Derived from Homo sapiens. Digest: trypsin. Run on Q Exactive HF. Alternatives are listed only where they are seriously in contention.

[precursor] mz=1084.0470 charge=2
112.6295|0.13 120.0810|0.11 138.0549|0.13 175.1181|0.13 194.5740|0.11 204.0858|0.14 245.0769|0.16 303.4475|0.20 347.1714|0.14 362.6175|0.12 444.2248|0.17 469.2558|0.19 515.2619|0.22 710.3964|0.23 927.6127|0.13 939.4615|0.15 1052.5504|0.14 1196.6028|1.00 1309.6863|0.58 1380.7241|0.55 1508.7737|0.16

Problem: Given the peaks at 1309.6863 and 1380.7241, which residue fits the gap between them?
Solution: Taking the difference yields 71.0378, in agreement with alanine (A), residue mass 71.0371.

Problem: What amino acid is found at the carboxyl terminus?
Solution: Arginine (R)

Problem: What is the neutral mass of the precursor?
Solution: 2166.079 Da, i.e. (m/z − 1.00728) × 2.

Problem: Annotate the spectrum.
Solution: 120.0810 Imm-F; 175.1181 y(1); 245.0769 b(2); 347.1714 int AFQ; 444.2248 int PAFQ; 469.2558 y(3); 515.2619 int PAFQA; 710.3964 y(5); 939.4615 y(7); 1052.5504 y(8); 1196.6028 y(10); 1309.6863 y(11); 1380.7241 y(12); 1508.7737 y(13)

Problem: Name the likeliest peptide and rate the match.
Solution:
#1 EDVPAFQALGSLNDLQFFR: confident, 99%

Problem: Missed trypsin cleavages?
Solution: No site was missed.